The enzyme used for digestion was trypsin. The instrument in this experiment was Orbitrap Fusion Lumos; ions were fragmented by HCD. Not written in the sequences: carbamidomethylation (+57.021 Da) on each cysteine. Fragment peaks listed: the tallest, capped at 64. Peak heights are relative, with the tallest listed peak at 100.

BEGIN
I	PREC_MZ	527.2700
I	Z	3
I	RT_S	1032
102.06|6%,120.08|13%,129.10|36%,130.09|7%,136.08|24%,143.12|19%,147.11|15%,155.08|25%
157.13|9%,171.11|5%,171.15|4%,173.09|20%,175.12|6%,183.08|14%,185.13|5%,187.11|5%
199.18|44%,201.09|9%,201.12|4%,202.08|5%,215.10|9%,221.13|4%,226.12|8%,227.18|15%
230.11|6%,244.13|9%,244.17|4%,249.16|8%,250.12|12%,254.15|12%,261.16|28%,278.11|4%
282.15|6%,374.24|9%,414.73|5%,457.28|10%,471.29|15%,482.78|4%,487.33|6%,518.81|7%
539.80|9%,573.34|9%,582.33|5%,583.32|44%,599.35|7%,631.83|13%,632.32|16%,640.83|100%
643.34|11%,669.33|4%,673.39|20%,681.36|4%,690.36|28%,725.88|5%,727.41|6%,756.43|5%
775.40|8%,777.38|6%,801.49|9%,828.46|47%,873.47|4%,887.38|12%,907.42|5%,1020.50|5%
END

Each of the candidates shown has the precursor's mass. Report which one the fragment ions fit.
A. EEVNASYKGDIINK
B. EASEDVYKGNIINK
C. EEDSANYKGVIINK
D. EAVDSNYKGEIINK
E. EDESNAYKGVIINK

EAVDSNYKGEIINK, candidate D. Compare the matched b and y ions: 6 for A, 9 for B, 6 for C, 15 for D and 6 for E.

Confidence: very high, 99%
Fragment assignments: {"102.06": "a1", "129.10": "y1-18", "130.09": "y1-17", "136.08": "immonium Y", "143.12": "internal AV-28", "147.11": "y1", "171.11": "internal AV", "173.09": "a2", "183.08": "b2-18", "187.11": "internal VD-28", "199.18": "internal II-28", "201.09": "b2", "202.08": "internal SN", "215.10": "internal VD", "227.18": "internal II", "244.13": "y2-17", "244.17": "y4^2+", "250.12": "internal NY-28", "261.16": "y2", "278.11": "internal NY", "282.15": "b3-18", "374.24": "y3", "482.78": "y8^2+", "487.33": "y4", "539.80": "y9^2+", "583.32": "y10^2+", "631.83": "y11-18^2+", "632.32": "y11-17^2+", "640.83": "y11^2+", "673.39": "y6", "681.36": "y12-18^2+", "690.36": "y12^2+", "725.88": "y13^2+", "801.49": "y7", "907.42": "b8"}